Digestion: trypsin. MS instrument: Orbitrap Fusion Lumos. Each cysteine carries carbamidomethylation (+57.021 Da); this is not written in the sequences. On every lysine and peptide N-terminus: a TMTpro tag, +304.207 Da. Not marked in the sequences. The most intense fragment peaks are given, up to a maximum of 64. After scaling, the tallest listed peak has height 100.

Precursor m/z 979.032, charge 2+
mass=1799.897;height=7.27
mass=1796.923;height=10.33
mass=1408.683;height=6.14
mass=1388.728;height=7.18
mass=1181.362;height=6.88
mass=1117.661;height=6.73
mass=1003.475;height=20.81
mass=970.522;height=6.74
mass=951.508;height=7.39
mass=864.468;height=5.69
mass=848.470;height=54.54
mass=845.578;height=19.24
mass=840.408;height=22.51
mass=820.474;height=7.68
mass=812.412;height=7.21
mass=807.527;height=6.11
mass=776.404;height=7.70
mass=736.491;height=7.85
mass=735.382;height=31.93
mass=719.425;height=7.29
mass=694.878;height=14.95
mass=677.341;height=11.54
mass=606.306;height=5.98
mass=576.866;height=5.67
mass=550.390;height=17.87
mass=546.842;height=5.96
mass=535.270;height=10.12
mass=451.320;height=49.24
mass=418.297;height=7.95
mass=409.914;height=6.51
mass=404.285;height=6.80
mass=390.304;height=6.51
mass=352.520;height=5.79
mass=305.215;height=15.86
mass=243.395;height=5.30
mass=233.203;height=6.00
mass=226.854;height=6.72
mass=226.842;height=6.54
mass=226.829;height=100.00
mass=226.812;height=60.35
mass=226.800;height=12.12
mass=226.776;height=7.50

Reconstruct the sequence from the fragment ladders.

Taking the precursor at m/z 979.032 with its charge of 2+, we get a neutral mass of 1956.049 Da.

In the y series, reading runs from the C-terminus and begins at water plus a proton (19.018):
y1 451.320: +432.302 = K(+304.21)
y2 550.390: +99.070 = V
y4 736.491: +186.101 = perhaps S + V (order unknown)
y5 807.527: +71.036 = A
y7 1117.661: +310.134 = perhaps F + Y (order unknown)
What is left from the last y ion to MH+: 839.40 = a gap (residues unknown)

Reading from the N-terminal end, the b series starts at a proton (1.007):
b2 535.270: +534.263 = perhaps D + D, after taking off the terminal +304.21
b3 606.306: +71.036 = A
b4 677.341: +71.035 = A
b5 840.408: +163.067 = Y
b6 1003.475: +163.067 = Y

Across the two ladders, b 1003.475 to the complement of y 807.527: 147.06 = F

So far the sequence reads (534.263 Da)AAYYFA(186.101 Da)VK, with masses in place of the unread parts.

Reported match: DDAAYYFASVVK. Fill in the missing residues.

534.263: [TMTpro]-DD, 534.261 by calculation
186.101: SV, 186.100 by calculation
Its calculated mass is 1956.049 Da, and the precursor gives 1956.049.

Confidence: almost certain, 99%
Peak labels:
451.32 y1
550.39 y2
736.49 y4
807.53 y5
1117.66 y7
535.27 b2
606.31 b3
677.34 b4
840.41 b5
1003.48 b6
812.41 a5
970.52 precursor-17(2+)
305.22 cleaved tag